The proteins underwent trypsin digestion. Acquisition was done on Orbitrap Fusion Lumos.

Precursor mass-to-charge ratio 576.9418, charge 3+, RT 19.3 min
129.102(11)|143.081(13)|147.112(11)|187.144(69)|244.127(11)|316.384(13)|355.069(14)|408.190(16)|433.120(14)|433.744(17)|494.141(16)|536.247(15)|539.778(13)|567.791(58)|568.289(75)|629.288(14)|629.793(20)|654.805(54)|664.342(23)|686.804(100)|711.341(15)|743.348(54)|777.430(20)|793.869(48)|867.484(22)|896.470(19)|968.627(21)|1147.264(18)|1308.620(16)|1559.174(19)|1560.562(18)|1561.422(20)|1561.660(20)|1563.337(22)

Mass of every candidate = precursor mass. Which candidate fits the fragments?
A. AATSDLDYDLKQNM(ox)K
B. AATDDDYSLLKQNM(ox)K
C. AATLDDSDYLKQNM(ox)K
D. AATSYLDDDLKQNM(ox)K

AATLDDSDYLKQNM(ox)K, listed as C. How many b and y ions match? 9 for A, 9 for B, 11 for C and 9 for D.

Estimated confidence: near certain
Annotated peaks:
129.102 y1-H2O
143.081 b2
147.112 y1
244.127 b3
408.190 y3
433.120 int. DDSD
536.247 y4
629.288 y10++
629.793 y10++ isotope
654.805 y11-CH4SO++
664.342 y5
686.804 y11++
743.348 y12++
777.430 y6
793.869 y13++